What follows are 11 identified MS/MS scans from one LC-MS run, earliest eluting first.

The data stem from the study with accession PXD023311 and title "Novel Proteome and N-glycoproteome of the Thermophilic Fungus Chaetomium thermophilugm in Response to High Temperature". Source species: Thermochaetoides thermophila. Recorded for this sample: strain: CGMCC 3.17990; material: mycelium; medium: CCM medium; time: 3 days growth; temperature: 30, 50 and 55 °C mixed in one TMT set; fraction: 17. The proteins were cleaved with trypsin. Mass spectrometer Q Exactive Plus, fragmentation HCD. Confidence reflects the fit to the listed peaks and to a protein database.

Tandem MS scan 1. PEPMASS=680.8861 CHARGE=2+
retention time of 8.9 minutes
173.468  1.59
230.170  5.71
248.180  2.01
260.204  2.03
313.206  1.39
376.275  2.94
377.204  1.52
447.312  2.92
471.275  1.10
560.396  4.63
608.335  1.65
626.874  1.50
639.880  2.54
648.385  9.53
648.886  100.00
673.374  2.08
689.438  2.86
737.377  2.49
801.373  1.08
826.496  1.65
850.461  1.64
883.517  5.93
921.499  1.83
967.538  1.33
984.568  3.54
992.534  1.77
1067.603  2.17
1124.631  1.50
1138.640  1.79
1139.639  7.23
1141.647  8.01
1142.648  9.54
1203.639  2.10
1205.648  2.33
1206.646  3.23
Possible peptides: {"[TMT6plex]-M[Oxidation]TGHELAK[TMT6plex]": "90%"}
Modifications: a TMT 6/10/11-plex tag on the N-terminus, oxidation on M1 and a TMT 6/10/11-plex tag on K8
Theoretical neutral mass: 1359.7586 Da
Cleavages seen: 7 of 7
Fragment matches: 648.89 precursor-CH4SO^2, 883.52 y_6, 230.17 intact tag, 560.40 y_3, 984.57 y_7, 376.28 y_1, 447.31 y_2, 689.44 y_4, 737.38 b_5-CH4SO, 921.50 b_7-CH4SO, 826.50 y_5, 608.34 b_4-CH4SO, 850.46 b_6-CH4SO, 377.20 b_1, 967.54 y_7-NH3, 471.28 b_3-CH4SO, 801.37 b_5

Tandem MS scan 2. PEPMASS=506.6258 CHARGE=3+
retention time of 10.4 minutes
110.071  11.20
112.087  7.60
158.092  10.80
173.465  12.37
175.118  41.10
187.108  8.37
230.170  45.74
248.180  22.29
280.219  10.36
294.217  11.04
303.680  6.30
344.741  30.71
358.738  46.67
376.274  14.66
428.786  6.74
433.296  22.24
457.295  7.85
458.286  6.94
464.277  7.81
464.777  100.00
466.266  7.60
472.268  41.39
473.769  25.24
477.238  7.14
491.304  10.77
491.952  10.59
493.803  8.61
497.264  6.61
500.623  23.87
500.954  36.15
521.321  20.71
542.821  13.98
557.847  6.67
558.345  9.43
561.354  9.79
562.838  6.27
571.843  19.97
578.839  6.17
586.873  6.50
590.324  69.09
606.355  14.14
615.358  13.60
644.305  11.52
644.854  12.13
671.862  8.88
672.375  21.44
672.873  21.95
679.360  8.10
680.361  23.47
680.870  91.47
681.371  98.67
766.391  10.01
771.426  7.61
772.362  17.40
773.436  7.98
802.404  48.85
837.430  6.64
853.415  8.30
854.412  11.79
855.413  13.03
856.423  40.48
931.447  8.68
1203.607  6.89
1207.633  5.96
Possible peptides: {"[TMT6plex]-K[TMT6plex]EPDLTSNR": "99%"}
Modifications: a TMT 6/10/11-plex tag on the N-terminus and a TMT 6/10/11-plex tag on K1
Theoretical neutral mass: 1516.8615 Da
Cleavages seen: 7 of 8
Fragment matches: 464.78 b_4^2, 590.32 y_5, 802.40 y_7, 358.74 b_2^2, 230.17 intact tag, 175.12 y_1, 500.95 precursor-NH3^3, 500.62 precursor-H2O^3, 672.87 b_8^2 iso1, 672.38 b_8^2, 521.32 b_5^2, 571.84 b_6^2, 606.36 b_7-H2O^2, 615.36 b_7^2, 294.22 b_1^2, 158.09 y_1-NH3, 931.45 y_8, 112.09 immonium R-NH3, 477.24 y_4, 562.84 b_6-H2O^2

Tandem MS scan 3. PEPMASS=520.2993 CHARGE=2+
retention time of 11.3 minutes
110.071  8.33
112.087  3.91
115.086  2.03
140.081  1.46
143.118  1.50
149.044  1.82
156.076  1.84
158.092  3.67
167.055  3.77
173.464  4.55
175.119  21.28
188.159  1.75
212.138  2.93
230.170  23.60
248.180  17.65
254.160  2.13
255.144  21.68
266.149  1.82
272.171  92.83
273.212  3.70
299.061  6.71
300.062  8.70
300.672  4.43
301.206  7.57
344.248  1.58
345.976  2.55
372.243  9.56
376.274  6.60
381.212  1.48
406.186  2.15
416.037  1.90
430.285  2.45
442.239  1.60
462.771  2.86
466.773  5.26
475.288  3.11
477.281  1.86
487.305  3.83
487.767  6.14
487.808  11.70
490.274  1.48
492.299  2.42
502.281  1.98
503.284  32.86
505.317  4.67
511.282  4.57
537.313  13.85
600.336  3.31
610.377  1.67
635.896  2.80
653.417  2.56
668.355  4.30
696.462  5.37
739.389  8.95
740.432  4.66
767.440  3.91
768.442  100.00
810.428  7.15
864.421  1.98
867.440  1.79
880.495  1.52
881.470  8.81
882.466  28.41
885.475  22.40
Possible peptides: {"[TMT6plex]-AAMPPAPR": "99%"}
Modifications: a TMT 6/10/11-plex tag on the N-terminus
Theoretical neutral mass: 1038.5847 Da
Cleavages seen: 6 of 7
Fragment matches: 272.17 y_2, 503.28 b_3, 230.17 intact tag, 255.14 y_2-NH3, 175.12 y_1, 537.31 y_5, 372.24 b_2, 739.39 y_7, 301.21 b_1, 668.36 y_6, 112.09 immonium R-NH3, 273.21 a_1, 158.09 y_1-NH3, 600.34 b_4, 475.29 a_3, 254.16 y_2-H2O, 266.15 internal PPA, 344.25 a_2

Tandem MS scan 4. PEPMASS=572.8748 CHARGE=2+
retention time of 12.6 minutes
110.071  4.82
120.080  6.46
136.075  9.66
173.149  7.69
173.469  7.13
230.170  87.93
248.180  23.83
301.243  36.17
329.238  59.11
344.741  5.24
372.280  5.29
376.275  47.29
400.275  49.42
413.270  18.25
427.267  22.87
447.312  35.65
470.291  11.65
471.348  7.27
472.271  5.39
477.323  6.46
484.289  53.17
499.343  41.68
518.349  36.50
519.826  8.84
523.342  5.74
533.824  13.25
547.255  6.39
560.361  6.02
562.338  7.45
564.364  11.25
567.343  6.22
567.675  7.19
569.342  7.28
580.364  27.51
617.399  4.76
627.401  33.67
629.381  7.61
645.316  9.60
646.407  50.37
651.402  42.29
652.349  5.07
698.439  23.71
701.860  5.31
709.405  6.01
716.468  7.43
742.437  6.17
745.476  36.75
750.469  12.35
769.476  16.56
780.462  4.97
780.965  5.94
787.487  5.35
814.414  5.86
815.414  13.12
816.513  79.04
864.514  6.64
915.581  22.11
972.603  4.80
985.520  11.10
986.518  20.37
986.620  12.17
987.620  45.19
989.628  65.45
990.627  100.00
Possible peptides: {"[TMT6plex]-VAVQAAK[TMT6plex]": "99%"}
Modifications: a TMT 6/10/11-plex tag on the N-terminus and a TMT 6/10/11-plex tag on K7
Theoretical neutral mass: 1143.7381 Da
Cleavages seen: 6 of 6
Fragment matches: 230.17 intact tag, 816.51 y_6, 329.24 b_1, 646.41 y_4, 400.28 b_2, 376.28 y_1, 499.34 b_3, 745.48 y_5, 518.35 y_3, 301.24 a_1, 447.31 y_2, 627.40 b_4, 698.44 b_5, 769.48 b_6, 564.36 precursor-NH3^2, 629.38 y_4-NH3, 471.35 a_3, 372.28 a_2

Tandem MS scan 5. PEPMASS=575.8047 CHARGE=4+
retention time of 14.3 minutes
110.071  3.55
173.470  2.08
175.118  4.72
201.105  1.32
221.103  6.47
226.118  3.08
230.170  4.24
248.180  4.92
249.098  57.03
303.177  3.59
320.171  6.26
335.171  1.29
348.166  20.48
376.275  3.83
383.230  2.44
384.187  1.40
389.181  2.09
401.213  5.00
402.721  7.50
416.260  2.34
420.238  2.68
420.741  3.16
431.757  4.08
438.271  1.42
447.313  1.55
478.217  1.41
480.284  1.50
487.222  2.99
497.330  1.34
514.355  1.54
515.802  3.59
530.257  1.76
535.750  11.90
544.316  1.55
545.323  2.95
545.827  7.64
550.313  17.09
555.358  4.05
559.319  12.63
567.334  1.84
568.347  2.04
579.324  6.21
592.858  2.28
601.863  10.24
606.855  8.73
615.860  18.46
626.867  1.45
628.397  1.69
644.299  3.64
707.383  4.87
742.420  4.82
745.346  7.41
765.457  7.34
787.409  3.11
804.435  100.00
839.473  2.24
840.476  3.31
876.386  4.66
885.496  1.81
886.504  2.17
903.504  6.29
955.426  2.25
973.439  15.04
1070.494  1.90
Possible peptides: {"[TMT6plex]-RIEHPPASLPPMTNEPER": "99%"}
Modifications: a TMT 6/10/11-plex tag on the N-terminus
Theoretical neutral mass: 2299.1946 Da
Cleavages seen: 14 of 17
Fragment matches: 615.86 b_9^2, 550.31 b_8-H2O^2, 973.44 y_8, 559.32 b_8^2, 535.75 y_9^2, 606.86 b_9-H2O^2, 745.35 y_6, 765.46 b_4, 401.21 y_3, 175.12 y_1, 876.39 y_7, 230.17 intact tag, 431.76 b_5^2, 644.30 y_5, 515.80 b_7^2, 110.07 immonium H, 487.22 y_8^2, 383.23 b_4^2, 955.43 y_8-H2O, 1070.49 y_9, 530.26 y_4, 628.40 b_3, 480.28 b_6^2, 478.22 y_8-H2O^2, 384.19 y_3-NH3

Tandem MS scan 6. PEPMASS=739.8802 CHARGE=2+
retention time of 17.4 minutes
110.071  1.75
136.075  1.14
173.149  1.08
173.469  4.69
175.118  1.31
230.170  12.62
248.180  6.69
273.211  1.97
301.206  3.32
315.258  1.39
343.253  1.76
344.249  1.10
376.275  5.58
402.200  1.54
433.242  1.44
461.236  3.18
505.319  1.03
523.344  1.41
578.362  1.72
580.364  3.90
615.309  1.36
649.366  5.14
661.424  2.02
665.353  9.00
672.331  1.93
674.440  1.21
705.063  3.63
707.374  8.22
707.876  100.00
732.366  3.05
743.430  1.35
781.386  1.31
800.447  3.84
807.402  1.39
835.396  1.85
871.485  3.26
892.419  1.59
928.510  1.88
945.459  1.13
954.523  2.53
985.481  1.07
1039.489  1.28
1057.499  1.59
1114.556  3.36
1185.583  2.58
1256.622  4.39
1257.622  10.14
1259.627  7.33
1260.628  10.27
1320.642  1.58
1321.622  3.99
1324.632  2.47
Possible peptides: {"[TMT6plex]-AC[Carbamidomethyl]M[Oxidation]AGYGFK[TMT6plex]": "90%"}
Modifications: a TMT 6/10/11-plex tag on the N-terminus, carbamidomethylation on C2, oxidation on M3 and a TMT 6/10/11-plex tag on K9
Theoretical neutral mass: 1477.7463 Da
Cleavages seen: 8 of 8
Fragment matches: 707.88 precursor-CH4SO^2, 230.17 intact tag, 376.28 y_1, 580.36 y_3, 800.45 y_5, 1114.56 y_8-CH4SO, 301.21 b_1, 871.49 y_6, 461.24 b_2, 954.52 y_7-CH4SO, 273.21 a_1, 672.33 b_5-CH4SO, 835.40 b_6-CH4SO, 892.42 b_7-CH4SO, 433.24 a_2, 523.34 y_2, 615.31 b_4-CH4SO, 743.43 y_4, 1039.49 b_8-CH4SO, 136.08 immonium Y

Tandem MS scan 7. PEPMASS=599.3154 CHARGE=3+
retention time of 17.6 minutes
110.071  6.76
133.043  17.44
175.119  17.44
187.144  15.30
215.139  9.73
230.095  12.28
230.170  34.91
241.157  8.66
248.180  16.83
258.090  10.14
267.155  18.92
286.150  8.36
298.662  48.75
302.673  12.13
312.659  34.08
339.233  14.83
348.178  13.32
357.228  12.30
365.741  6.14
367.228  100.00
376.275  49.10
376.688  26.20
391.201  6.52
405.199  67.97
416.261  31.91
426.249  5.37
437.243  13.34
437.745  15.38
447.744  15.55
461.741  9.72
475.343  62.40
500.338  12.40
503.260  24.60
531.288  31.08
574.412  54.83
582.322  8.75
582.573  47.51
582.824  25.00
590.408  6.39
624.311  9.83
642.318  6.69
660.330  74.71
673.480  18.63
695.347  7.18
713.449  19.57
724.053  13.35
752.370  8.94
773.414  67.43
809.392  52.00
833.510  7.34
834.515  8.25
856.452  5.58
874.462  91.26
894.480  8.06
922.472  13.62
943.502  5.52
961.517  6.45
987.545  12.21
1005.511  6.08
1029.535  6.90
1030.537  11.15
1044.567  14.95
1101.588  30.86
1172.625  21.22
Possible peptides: {"[TMT6plex]-HPC[Carbamidomethyl]AGGLTLEDIQR": "99%"}
Modifications: a TMT 6/10/11-plex tag on the N-terminus and carbamidomethylation on C3
Theoretical neutral mass: 1794.9250 Da
Cleavages seen: 11 of 13
Fragment matches: 367.23 b_1, 874.46 y_7, 660.33 y_5, 405.20 b_6^2, 773.41 y_6, 809.39 b_6, 230.17 intact tag, 312.66 b_3^2, 416.26 y_3, 531.29 y_4, 1101.59 y_10, 376.69 b_5^2, 503.26 b_8-H2O^2, 1172.63 y_11, 133.04 immonium C(cam), 175.12 y_1, 187.14 internal LT-CO, 1044.57 y_9, 339.23 a_1, 922.47 b_7, 348.18 b_4^2, 230.10 internal PC[Carbamidomethyl]-CO, 987.55 y_8, 258.09 internal PC[Carbamidomethyl], 624.31 b_3, 215.14 internal LT, 461.74 b_7^2, 752.37 b_5, 286.15 y_2-NH3, 894.48 a_7, 695.35 b_4, 110.07 immonium H, 642.32 y_5-H2O, 1005.51 b_8-H2O, 856.45 y_7-H2O

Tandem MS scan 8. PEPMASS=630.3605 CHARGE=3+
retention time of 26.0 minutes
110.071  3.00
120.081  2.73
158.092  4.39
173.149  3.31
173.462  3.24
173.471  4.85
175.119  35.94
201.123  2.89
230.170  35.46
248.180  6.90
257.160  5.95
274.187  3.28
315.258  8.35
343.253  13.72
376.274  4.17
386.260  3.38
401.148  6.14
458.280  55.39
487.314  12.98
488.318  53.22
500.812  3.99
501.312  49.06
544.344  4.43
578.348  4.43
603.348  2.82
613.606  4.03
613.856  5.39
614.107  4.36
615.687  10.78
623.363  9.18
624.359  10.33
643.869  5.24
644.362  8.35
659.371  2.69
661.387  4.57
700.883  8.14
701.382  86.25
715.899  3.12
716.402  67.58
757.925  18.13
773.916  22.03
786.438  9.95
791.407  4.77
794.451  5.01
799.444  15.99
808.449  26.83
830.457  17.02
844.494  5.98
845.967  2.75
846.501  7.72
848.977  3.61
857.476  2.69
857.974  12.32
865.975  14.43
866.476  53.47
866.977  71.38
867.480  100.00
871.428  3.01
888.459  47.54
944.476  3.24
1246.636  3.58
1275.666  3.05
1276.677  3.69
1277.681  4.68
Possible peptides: {"[TMT6plex]-IDWK[TMT6plex]PGMDLTVR": "99%"}
Modifications: a TMT 6/10/11-plex tag on the N-terminus and a TMT 6/10/11-plex tag on K4
Theoretical neutral mass: 1888.0646 Da
Cleavages seen: 11 of 11
Fragment matches: 701.38 b_8^2, 716.40 y_10^2, 458.28 b_2, 488.32 y_4, 501.31 b_4^2, 888.46 y_8, 175.12 y_1, 230.17 intact tag, 808.45 b_10^2, 773.92 y_11^2, 757.93 b_9^2, 799.44 b_10-H2O^2, 343.25 b_1, 857.97 b_11^2, 624.36 precursor-H2O^3, 623.36 y_9^2, 315.26 a_1, 644.36 b_3, 401.15 internal PGMD, 257.16 y_2-NH3, 643.87 b_7^2, 791.41 y_7, 578.35 b_6^2, 544.34 internal WK[TMT6plex], 158.09 y_1-NH3, 848.98 b_11-H2O^2, 274.19 y_2, 871.43 y_8-NH3, 201.12 internal TV, 603.35 y_5, 659.37 internal DWK[TMT6plex]

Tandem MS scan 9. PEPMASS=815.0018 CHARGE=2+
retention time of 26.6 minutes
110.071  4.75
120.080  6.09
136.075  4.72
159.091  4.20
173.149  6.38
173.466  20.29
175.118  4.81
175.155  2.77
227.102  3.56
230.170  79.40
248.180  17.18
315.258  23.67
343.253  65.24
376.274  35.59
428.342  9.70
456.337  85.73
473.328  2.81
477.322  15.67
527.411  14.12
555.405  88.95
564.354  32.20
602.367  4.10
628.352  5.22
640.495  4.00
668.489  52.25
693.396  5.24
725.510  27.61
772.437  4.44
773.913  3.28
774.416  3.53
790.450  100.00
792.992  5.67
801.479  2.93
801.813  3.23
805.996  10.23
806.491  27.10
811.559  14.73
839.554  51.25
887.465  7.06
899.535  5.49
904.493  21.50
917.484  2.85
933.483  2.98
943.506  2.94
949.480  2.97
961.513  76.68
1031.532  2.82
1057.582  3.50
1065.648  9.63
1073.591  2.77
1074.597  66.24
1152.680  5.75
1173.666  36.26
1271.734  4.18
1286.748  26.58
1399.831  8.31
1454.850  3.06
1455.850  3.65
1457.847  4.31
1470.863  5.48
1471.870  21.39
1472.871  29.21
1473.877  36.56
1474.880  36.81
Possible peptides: {"[TMT6plex]-LLVLGNPESTK[TMT6plex]": "99%"}
Modifications: a TMT 6/10/11-plex tag on the N-terminus and a TMT 6/10/11-plex tag on K11
Theoretical neutral mass: 1627.9915 Da
Cleavages seen: 10 of 10
Fragment matches: 790.45 y_5, 555.41 b_3, 456.34 b_2, 230.17 intact tag, 961.51 y_7, 1074.60 y_8, 343.25 b_1, 668.49 b_4, 839.55 b_6, 1173.67 y_9, 376.27 y_1, 564.35 y_3, 725.51 b_5, 806.49 precursor-NH3^2, 1286.75 y_10, 315.26 a_1, 904.49 y_6, 477.32 y_2, 811.56 a_6, 527.41 a_3, 806.00 precursor-H2O^2, 428.34 a_2, 1065.65 b_8, 887.47 y_6-NH3, 1152.68 b_9, 693.40 y_4, 772.44 y_5-H2O, 640.50 a_4, 227.10 internal PE, 943.51 y_7-H2O

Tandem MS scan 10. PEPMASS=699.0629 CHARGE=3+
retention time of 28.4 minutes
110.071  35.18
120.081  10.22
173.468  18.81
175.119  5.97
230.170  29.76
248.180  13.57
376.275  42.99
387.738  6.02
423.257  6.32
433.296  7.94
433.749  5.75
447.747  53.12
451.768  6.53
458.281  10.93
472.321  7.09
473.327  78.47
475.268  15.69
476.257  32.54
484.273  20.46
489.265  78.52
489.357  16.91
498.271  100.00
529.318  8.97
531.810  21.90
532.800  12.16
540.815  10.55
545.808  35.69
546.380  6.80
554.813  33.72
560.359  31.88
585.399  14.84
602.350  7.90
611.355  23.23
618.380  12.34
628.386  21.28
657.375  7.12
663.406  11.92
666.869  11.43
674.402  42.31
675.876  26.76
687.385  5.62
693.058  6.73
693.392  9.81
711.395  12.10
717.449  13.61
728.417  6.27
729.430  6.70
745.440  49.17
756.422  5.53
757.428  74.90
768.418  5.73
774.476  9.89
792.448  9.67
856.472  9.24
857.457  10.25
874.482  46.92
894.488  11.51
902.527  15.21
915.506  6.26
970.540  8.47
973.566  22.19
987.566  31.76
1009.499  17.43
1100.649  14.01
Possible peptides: {"[TMT6plex]-LDAVEHTLLEANSPK[TMT6plex]": "99%"}
Modifications: a TMT 6/10/11-plex tag on the N-terminus and a TMT 6/10/11-plex tag on K15
Theoretical neutral mass: 2094.1727 Da
Cleavages seen: 13 of 14
Fragment matches: 498.27 b_7^2, 489.27 b_7-H2O^2, 473.33 y_2, 757.43 b_5, 447.75 b_6^2, 745.44 y_5, 874.48 y_6, 376.28 y_1, 674.40 y_4, 545.81 b_8-H2O^2, 110.07 immonium H, 554.81 b_8^2, 560.36 y_3, 987.57 y_7, 230.17 intact tag, 675.88 b_10^2, 611.36 b_9^2, 628.39 b_4, 1100.65 y_8, 711.40 b_11^2, 894.49 b_6, 666.87 b_10-H2O^2, 458.28 b_2, 857.46 y_6-NH3, 693.39 precursor-NH3^3, 856.47 y_6-H2O, 529.32 b_3, 970.54 y_7-NH3, 602.35 b_9-H2O^2, 657.38 y_4-NH3, 693.06 precursor-H2O^3, 729.43 a_5, 728.42 y_5-NH3, 768.42 b_12^2

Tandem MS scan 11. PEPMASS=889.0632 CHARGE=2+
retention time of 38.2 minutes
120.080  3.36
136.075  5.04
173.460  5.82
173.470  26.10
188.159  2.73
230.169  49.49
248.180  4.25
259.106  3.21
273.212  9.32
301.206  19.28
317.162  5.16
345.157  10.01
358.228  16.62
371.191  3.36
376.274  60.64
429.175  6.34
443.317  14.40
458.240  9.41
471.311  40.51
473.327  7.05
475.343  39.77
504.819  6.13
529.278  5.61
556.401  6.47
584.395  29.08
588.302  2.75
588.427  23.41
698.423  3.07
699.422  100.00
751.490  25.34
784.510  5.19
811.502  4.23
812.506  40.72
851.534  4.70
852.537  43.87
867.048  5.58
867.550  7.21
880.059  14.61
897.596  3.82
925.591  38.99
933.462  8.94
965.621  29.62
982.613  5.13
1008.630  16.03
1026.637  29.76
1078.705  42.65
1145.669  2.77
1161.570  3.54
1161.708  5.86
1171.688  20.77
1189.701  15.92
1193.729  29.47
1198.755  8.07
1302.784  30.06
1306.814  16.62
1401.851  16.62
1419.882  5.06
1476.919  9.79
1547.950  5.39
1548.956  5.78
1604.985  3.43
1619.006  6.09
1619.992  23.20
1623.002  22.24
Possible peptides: {"[TMT6plex]-AGLIDLLTYIVK[TMT6plex]": "99%"}
Modifications: a TMT 6/10/11-plex tag on the N-terminus and a TMT 6/10/11-plex tag on K12
Theoretical neutral mass: 1776.1167 Da
Cleavages seen: 11 of 11
Fragment matches: 699.42 b_5, 376.27 y_1, 230.17 intact tag, 852.54 y_5, 1078.71 y_7, 812.51 b_6, 471.31 b_3, 475.34 y_2, 925.59 b_7, 1302.78 b_10, 1026.64 b_8, 965.62 y_6, 1193.73 y_8, 584.40 b_4, 751.49 y_4, 588.43 y_3, 1171.69 b_9-H2O, 301.21 b_1, 358.23 b_2, 1306.81 y_9, 1401.85 b_11, 1008.63 b_8-H2O, 1189.70 b_9, 880.06 precursor-H2O^2, 443.32 a_3, 1476.92 y_11, 273.21 a_1, 556.40 a_4, 1161.71 a_9, 784.51 a_6, 136.08 immonium Y, 897.60 a_7